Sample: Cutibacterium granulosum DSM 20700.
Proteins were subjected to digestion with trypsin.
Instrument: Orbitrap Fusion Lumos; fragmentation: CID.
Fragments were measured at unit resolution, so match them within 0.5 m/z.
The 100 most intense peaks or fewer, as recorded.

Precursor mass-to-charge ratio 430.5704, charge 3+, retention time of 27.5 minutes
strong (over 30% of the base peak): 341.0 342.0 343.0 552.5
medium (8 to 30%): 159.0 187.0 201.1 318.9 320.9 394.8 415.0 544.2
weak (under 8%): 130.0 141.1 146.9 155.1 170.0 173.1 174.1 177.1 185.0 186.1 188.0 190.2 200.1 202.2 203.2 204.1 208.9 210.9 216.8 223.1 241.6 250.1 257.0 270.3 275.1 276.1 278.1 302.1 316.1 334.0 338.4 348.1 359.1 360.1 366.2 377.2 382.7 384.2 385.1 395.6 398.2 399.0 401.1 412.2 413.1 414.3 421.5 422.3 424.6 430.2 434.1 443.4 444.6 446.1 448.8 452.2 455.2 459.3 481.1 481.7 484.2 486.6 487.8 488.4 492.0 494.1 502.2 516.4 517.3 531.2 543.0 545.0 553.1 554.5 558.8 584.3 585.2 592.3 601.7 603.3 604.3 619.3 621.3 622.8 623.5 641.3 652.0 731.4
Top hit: GEEADIKVTVTK (0.95)
Mods: none | Calculated monoisotopic mass: 1288.6874 Da | Mass error: +1.5 ppm | Cleavages seen: 3 of 11 | Protein: Trigger factor (tig, U1FFQ4) | Observed mass: 1288.689 Da | Order not fixed by the main ion series: G1-E2, A4-D5, I6-K12
Assignments: 159.0 a2, 187.0 b2, 316.1 b3, 394.8 y7(2+), 502.2 b5, 552.5 y10(2+)